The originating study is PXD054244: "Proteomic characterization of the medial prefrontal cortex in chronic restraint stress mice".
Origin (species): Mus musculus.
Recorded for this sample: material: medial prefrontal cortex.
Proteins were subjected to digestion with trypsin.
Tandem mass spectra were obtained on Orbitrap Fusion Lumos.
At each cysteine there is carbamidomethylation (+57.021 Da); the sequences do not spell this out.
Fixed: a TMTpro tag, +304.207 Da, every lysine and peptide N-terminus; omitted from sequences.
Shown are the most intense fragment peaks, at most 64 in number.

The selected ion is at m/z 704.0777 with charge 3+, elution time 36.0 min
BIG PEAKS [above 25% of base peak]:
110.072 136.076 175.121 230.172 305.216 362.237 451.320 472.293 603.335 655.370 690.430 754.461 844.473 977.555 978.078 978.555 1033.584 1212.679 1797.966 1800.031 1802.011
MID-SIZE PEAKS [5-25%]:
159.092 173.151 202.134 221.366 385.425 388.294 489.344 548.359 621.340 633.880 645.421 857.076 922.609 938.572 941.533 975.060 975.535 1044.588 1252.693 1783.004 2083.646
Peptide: ALSKEELQMPVTR [secure]
PTMs: only the fixed ones; Theoretical neutral mass: 2109.2113 Da; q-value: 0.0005; Protein: Katanin p60 ATPase-containing subunit A-like 1 (Katnal1, Q8K0T4); Protein positions: 444-456; Organism: Mus musculus; Order taken from the database: A1-L2, S3-E6, P10-T12
Fragment annotation:
| m/z | ion |
|---|---|
| 175.12 | y1 |
| 305.22 | intact tag |
| 472.29 | y4 |
| 489.34 | b2 |
| 603.34 | y5 |
| 690.43 | b7++ |
| 754.46 | b8++ |
| 844.47 | y7 |